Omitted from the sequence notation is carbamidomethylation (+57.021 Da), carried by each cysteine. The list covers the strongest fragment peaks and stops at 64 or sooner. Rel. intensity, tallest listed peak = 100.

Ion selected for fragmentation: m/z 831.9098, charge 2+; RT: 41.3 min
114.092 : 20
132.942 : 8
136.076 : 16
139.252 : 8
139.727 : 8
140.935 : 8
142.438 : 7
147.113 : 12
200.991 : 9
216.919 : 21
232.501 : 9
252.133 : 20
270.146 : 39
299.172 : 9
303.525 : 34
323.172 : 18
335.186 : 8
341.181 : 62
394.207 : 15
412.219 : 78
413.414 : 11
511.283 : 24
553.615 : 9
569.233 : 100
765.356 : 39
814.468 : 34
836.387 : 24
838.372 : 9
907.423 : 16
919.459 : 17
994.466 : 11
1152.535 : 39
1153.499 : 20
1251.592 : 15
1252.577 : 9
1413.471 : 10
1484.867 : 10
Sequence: (ac)-VQAAVGTSAAPVPSDNH, probability 85%
Mods: acetylation on the N-terminus | Formula: C70H111N21O26 | Mass error: +2.5 ppm | Matched intensity: 66% | Bond coverage: 9 of 16 | Order not fixed by the main ion series: V1-Q2, G6-T7, P11-V12, P13-H17
Explained peaks:
114.092,a1
252.133,b2-H2O
270.146,b2
299.172,int(AAVG)
323.172,b3-H2O
341.181,b3
394.207,b4-H2O
412.219,b4
511.283,b5
569.233,y5
765.356,y7
836.387,y8
907.423,y9
994.466,y10
1152.535,y12
1251.592,y13

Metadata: The sample analysed here came from Homo sapiens. The proteins underwent trypsin digestion. Fragmentation by HCD.